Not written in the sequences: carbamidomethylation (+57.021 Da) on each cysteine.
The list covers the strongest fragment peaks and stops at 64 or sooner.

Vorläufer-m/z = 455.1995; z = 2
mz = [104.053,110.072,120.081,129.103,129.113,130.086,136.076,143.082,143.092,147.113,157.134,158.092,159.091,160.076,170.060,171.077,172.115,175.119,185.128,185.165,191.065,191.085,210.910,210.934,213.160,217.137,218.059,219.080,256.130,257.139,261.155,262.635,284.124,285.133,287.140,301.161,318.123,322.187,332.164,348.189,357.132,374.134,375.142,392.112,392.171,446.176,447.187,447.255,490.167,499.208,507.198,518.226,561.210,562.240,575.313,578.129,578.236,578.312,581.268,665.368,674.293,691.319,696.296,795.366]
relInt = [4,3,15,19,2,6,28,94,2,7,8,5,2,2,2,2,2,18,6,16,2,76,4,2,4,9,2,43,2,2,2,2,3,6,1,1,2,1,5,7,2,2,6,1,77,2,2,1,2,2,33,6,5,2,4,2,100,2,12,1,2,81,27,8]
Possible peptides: {"SMIADGCR": "99%"}
Molecular formula: C34H60N12O13S2 | Calculated mass: 908.3844 Da | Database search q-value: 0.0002 | Species: Clostridioides difficile
Assigned peaks: y_5 578.236, y_6 691.319, y_3 392.171, a_2 191.085, b_2 219.080, y_4 507.198, y_1 175.119, int IA-CO 157.134, b_5 518.226, y_3-NH3 375.142, int IA 185.128, b_3 332.164, y_5-NH3 561.210, y_1-NH3 158.092, imm M 104.053, y_2-NH3 318.123, imm R 129.113, y_6-NH3 674.293, int GC 218.059, y_4-NH3 490.167

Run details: The sample derives from Clostridioides difficile 630. Conditions of this sample: strain: 630; material: spores; extract: total spore proteins, urea 8 M. The enzyme used for digestion was trypsin. Instrument: Q Exactive HF (fragmentation by HCD).